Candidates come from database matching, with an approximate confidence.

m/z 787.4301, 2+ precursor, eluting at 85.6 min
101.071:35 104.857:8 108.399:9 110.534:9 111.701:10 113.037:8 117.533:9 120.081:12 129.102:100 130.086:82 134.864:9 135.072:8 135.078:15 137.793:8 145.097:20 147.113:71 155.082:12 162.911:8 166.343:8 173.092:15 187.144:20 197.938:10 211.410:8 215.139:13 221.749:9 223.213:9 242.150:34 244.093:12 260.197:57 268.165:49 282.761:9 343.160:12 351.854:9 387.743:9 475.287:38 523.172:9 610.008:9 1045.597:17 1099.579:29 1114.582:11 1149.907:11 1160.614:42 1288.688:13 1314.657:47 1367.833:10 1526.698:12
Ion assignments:
  147.113 y1+
  260.197 y2+
  475.287 y4+
  1045.597 y9+
  1160.614 y10+
  1288.688 y11+
  173.092 b2+
  1099.579 b10+
  1314.657 b12+
  129.102 y1-H2O+
  130.086 y1-NH3+
  155.082 b2-H2O+
  268.165 b3-H2O+
  145.097 a2+
  187.144 int(TI-CO)
  215.139 int(TI)
  242.150 int(IQ)
  244.093 int(QD)
  343.160 int(QDV)
  101.071 Q immonium
Interpretation: ATIQDVLRSDSQLK
Conf.: high
PTMs: none; Chemical formula: C66H116N20O24; Mass error: -0.9 ppm; Intensity explained: 74%; Protein match: AP-2 complex subunit alpha-2 (Ap2a2, P17427); Residues: 556-569; Taxon: Mus musculus; Observed mass: 1572.846 Da; Residues whose order the peaks leave open: A1-T2, V6-D10, S11-Q12

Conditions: Species: Mus musculus. Sample conditions: fraction: SAX fraction pH 11. Digested with trypsin. Method used for fragmentation: HCD.